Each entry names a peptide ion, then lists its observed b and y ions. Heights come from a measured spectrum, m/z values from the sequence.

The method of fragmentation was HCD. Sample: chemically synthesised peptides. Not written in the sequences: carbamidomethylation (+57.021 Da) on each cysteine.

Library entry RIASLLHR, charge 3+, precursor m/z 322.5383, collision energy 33
(428.262,100) = b4
(312.178,96) = y2
(175.119,81) = y1
(425.262,73) = y3
(341.230,39) = b3
(541.346,30) = b5
(270.192,24) = b2
(156.593,23) = y2++
(538.346,8) = y4
(213.135,6) = y3++
(625.378,6) = y5
(696.415,3) = y6

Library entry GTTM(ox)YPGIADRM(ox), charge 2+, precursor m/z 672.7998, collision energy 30
(775.377,100) = y7
(938.440,20) = y8
(508.218,13) = y4
(678.324,9) = y6
(388.192,7) = y7++
(407.159,6) = b4
(570.223,6) = b5
(469.724,5) = y8++
(322.154,4) = y2
(437.181,4) = y3
(1085.475,3) = y9
(260.124,2) = b3
(543.241,2) = y9++
(593.765,2) = y10++
(621.302,2) = y5
(159.076,1) = b2
(166.053,1) = y1

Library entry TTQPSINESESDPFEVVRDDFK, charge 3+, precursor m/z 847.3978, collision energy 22
(1105.516,100) = y19++
(956.932,11) = y16++
(331.161,7) = b3
(203.103,6) = b2
(294.181,6) = y2
(1169.545,6) = y20++
(835.389,5) = y14++
(1056.990,5) = y18++
(626.322,4) = y10++
(899.910,2) = y15++
(1013.474,2) = y17++
(1251.637,2) = y10
(409.208,1) = y3
(628.330,1) = b6
(958.448,1) = b9
(1124.006,1) = b20++

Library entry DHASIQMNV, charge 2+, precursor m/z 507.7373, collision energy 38
(324.130,100) = b3
(253.093,95) = b2
(411.162,92) = b4
(652.305,77) = b6
(524.246,46) = b5
(232.129,21) = y2
(118.086,19) = y1
(783.345,10) = b7

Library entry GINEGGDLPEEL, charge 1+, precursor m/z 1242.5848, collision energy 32
(487.240,100) = y4
(643.268,23) = b7
(600.324,17) = y5
(285.156,15) = b3
(756.352,13) = b8
(414.198,11) = b4
(171.113,5) = b2
(132.102,4) = y1
(261.145,4) = y2
(390.187,4) = y3
(471.220,3) = b5
(528.241,3) = b6
(982.448,2) = b10

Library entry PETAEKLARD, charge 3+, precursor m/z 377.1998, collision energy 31
(474.267,100) = y4
(361.183,76) = y3
(602.362,26) = y5
(227.103,23) = b2
(452.248,21) = y8++
(516.770,18) = y9++
(328.150,17) = b3
(399.187,15) = b4
(731.405,15) = y6
(802.442,13) = y7
(401.725,11) = y7++
(528.230,9) = b5
(301.685,7) = y5++
(237.637,5) = y4++
(290.146,5) = y2
(366.206,4) = y6++
(656.325,3) = b6
(385.208,2) = b7++

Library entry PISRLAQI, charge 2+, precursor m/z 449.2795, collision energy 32
(687.415,100) = y6
(800.499,55) = y7
(638.398,27) = b6
(766.457,24) = b7
(132.102,14) = y1
(211.144,11) = b2
(383.732,9) = b7++
(319.703,7) = b6++
(454.277,6) = b4
(567.361,5) = b5
(227.642,3) = b4++
(260.160,3) = y2
(284.184,3) = b5++
(600.383,3) = y5
(331.198,1) = y3

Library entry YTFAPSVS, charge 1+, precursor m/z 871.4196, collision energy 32
(389.203,100) = y4
(265.118,17) = b2
(412.187,17) = b3
(205.118,13) = y2
(460.240,13) = y5
(483.224,13) = b4
(292.150,7) = y3
(580.277,2) = b5
(667.309,1) = b6

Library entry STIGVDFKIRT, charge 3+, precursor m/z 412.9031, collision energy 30
(468.269,100) = y8++
(779.441,45) = y6
(524.811,41) = y9++
(332.711,33) = y5++
(389.251,33) = y3
(664.414,27) = y5
(517.346,25) = y4
(935.531,25) = y8
(189.087,24) = b2
(390.224,23) = y6++
(439.758,15) = y7++
(276.167,11) = y2
(878.509,7) = y7
(259.176,4) = y4++
(120.066,3) = y1
(575.335,2) = y10++

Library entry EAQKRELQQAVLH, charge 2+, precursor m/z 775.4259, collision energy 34
(156.077,100) = y1
(269.161,41) = y2
(1394.775,21) = b12
(1281.691,18) = b11
(591.815,13) = b10++
(1182.623,9) = b10
(641.349,8) = b11++
(368.229,5) = y3
(983.527,5) = b8
(556.296,4) = b9++
(697.891,4) = b12++
(1111.585,4) = b9
(439.266,3) = y4
(855.468,3) = b7
(492.267,2) = b8++
(613.342,2) = b5
(742.384,2) = b6
(1349.765,2) = y11
(201.087,1) = b2
(329.146,1) = b3
(567.325,1) = y5
(675.386,1) = y11++
(710.905,1) = y12++
(1093.611,1) = y9

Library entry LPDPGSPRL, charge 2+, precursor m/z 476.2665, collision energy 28
(626.362,100) = y6
(419.725,62) = y8++
(313.685,36) = y6++
(741.389,25) = y7
(326.171,17) = b3
(838.442,9) = y8
(211.144,8) = b2
(529.309,8) = y5
(371.198,5) = y7++
(132.102,3) = y1
(385.256,2) = y3
(410.719,2) = b8++
(472.288,2) = y4